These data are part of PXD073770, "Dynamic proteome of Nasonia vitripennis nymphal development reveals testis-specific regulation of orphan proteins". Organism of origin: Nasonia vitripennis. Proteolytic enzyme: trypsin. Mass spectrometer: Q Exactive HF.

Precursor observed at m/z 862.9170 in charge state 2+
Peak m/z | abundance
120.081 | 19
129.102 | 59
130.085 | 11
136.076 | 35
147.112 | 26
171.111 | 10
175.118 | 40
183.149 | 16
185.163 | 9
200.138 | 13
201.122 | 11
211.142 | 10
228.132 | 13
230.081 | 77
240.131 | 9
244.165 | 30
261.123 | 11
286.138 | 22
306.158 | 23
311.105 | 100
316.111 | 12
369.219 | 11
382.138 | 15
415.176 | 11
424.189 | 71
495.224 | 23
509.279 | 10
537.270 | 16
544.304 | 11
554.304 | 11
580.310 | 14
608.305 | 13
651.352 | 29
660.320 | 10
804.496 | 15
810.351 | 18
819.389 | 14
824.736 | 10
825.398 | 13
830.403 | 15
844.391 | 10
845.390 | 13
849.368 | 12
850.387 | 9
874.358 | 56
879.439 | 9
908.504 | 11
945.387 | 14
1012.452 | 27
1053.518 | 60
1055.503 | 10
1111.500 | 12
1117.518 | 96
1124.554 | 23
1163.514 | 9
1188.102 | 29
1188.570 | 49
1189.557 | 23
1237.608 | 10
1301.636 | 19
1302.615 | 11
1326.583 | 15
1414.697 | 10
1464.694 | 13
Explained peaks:
| m/z | ion |
|---|---|
| 147.112 | y1 |
| 244.165 | y2 |
| 660.320 | y6 |
| 1117.518 | y11 |
| 1188.570 | y12 |
| 1301.636 | y13 |
| 311.105 | b2 |
| 424.189 | b3 |
| 537.270 | b4 |
| 608.305 | b5 |
| 129.102 | y1-H2O |
| 130.085 | y1-NH3 |
| 1053.518 | y11-CH4SO |
| 1124.554 | y12-CH4SO |
| 509.279 | a4 |
| 240.131 | int(APA) |
| 136.076 | Imm-Y |
Plausible peptides:
1. YM(ox)ILAPAAM(ox)AAETDPK, 90%
Elemental formula: C75H121N17O25S2
Monoisotopic mass: 1723.8161 Da
Precursor error: +1.9 ppm
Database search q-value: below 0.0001